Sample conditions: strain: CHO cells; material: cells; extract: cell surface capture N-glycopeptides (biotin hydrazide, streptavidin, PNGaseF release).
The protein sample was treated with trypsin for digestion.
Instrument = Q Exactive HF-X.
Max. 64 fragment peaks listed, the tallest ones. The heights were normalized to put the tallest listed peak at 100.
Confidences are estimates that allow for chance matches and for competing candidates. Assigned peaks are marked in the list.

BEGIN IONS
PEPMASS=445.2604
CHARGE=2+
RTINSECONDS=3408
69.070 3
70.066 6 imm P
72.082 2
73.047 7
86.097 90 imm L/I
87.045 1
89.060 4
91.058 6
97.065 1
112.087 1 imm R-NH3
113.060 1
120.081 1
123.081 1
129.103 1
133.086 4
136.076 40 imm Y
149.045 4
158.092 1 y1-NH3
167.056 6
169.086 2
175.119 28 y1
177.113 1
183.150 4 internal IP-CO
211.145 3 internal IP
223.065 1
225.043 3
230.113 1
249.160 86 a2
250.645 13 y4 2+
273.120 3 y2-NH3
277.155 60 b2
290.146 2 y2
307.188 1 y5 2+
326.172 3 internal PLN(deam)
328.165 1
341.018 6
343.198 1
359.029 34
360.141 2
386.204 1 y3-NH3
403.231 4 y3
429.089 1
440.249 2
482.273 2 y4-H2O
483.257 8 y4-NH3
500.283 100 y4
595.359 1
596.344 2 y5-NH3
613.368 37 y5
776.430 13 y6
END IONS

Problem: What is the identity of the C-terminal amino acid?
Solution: Arginine (R).

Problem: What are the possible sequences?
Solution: IYIPLN(deam)R (confidence 99%)

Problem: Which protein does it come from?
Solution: Nicastrin (Ncstn, A0A8C2QG42), residues 40 to 46.

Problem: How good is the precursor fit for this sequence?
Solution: The calculated value is m/z 445.2607, and the resulting error is -0.7 ppm.

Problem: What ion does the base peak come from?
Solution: The peak at m/z 500.283 is assigned to y4, which represents the last 4 residues (PLNR), charge 1+.